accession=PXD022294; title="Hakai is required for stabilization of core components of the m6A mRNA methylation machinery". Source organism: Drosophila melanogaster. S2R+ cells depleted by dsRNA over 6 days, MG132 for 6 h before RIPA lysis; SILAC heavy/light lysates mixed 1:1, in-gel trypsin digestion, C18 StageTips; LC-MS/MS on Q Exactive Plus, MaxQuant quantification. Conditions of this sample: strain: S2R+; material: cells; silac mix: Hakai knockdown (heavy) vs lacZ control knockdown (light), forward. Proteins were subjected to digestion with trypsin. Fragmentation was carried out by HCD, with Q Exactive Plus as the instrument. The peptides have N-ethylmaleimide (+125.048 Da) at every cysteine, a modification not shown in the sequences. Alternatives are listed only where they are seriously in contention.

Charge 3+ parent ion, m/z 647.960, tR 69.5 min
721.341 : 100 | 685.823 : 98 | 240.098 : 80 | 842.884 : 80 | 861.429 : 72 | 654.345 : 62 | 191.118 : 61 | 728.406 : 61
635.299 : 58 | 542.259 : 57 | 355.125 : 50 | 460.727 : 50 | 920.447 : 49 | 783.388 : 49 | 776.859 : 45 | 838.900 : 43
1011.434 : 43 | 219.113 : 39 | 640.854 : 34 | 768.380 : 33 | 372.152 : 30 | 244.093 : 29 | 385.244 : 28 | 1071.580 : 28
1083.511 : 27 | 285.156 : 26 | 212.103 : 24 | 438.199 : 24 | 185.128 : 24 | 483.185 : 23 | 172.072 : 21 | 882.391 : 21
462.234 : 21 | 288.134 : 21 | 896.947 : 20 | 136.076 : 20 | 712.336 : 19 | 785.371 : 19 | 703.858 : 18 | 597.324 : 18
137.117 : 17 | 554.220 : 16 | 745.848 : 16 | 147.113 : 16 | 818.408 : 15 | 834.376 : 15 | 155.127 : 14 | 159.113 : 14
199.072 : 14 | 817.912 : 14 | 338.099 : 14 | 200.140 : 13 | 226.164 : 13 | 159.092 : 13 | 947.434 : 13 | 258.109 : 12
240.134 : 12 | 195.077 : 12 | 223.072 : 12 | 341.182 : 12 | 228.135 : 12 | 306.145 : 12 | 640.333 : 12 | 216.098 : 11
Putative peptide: EQDQATWYHEGPDSLR(+10.01) [secure, 99%]
Modified residues: a heavy SILAC label on R16
Elemental formula: C77[13C]6H118N20[15N]4O30
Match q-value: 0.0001
Protein: SD09427p (U4-U6-60K, Q9VVI0)
Location: 190-205
Neutral mass: 1940.858 Da
Interpreted peaks: imm. Y (136.076), imm. W (159.092), y1 (185.128), int. QD-28 (216.098), b2-18 (240.098), int. QD (244.093), b2 (258.109), int. TW (288.134), b3-18 (355.125), int. QDQ (372.152), y3 (385.244), y8^2 (460.727), b4-18 (483.185), y9^2 (542.259), b5-18 (554.220), y5 (597.324), y10^2 (635.299), y6 (654.345), y11^2 (685.823), y12-18^2 (712.336), y12^2 (721.341), y13-17^2 (776.859), y7 (783.388), y13^2 (785.371), y14-17^2 (834.376), y14^2 (842.884), y8 (920.447), y9 (1083.511)